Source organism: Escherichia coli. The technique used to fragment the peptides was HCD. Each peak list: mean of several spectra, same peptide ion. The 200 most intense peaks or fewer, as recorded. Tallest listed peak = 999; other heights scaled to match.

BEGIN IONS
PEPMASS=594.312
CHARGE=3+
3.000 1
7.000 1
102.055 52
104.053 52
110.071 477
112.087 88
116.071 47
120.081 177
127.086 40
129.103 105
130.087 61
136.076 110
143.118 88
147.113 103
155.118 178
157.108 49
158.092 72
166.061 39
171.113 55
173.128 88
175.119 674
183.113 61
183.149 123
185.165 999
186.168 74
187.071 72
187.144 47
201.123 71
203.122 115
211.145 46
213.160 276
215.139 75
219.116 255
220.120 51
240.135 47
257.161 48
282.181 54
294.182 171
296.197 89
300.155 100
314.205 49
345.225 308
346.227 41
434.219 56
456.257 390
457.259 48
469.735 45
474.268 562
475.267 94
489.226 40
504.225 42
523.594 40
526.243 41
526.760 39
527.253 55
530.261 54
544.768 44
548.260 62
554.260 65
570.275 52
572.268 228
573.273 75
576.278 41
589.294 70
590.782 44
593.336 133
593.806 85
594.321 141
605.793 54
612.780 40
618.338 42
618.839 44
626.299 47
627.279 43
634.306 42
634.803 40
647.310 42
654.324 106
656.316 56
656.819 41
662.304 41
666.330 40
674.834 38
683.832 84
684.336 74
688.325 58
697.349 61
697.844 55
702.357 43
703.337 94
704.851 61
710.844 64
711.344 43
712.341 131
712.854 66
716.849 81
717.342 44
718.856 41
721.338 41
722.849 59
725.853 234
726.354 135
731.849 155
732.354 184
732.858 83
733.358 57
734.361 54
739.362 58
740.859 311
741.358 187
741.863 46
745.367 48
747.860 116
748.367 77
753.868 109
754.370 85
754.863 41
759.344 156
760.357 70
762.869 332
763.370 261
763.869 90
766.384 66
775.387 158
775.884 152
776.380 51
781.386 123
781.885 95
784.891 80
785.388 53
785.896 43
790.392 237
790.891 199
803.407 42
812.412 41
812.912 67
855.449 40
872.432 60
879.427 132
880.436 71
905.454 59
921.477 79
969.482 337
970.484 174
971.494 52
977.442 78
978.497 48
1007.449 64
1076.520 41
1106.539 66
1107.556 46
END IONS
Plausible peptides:
1. IVTGVTASQALLDEAVR plus a potassium ion in place of a proton (+37.956 Da), site not determined (prob. 99%)
Source protein: GTP cyclohydrolase 1 type 2 homolog (ybgI, P0AFP6)
Protein positions: 38-54
Identified fragments: 185.165: a2+, 175.119: y1+, 474.268: y4+, 456.257: y4-H2O+, 345.225: y3+, 213.160: b2+, 725.853: y14-NH3++, 726.354: y14-NH3++ M+1, 300.155: internal EAV, 475.267: y4+ M+1, 296.197: b3-H2O+, 112.087: immonium R-NH3, 784.891: y15++, 186.168: a2+ M+1, 158.092: y1-NH3+, 697.349: y13-NH3++, 656.316: y12++, 697.844: y13-NH3++ M+1, 605.793: y11++, 785.388: y15++ M+1, 570.275: y10++, 102.055: immonium E, 157.108: y1-H2O+, 314.205: b3+, 457.259: y4-H2O+ M+1, 257.161: y2-NH3+, 785.896: y15++ M+2, 647.310: y12-H2O++, 656.819: y12++ M+1, 346.227: y3+ M+1, 523.594: y15+++, 526.760: y9++